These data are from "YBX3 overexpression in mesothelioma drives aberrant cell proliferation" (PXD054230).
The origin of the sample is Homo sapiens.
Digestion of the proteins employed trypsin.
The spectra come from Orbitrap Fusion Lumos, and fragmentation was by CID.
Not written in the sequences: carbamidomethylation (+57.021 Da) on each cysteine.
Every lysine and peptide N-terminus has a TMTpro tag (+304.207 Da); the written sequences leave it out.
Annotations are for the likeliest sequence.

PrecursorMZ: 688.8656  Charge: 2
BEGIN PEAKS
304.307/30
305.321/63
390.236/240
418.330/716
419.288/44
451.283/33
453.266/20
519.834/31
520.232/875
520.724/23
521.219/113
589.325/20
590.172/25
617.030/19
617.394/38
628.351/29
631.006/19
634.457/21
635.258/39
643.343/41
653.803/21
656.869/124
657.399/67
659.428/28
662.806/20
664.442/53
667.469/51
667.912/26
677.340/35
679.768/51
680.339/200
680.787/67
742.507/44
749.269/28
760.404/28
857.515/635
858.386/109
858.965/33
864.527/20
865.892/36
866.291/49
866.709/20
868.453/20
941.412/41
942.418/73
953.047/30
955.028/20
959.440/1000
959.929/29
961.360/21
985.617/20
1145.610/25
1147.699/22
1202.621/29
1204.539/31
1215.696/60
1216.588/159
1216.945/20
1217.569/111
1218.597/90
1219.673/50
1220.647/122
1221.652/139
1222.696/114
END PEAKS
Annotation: 520.23 -> y5; 635.26 -> y6 +N(+0.98); 959.44 -> y9 +PLN; 857.52 -> b5; 1202.62 -> b9; 942.42 -> y9-NH3
Hits: {"IPLNN(+0.98)GAGCR": "60%", "other": "40%"}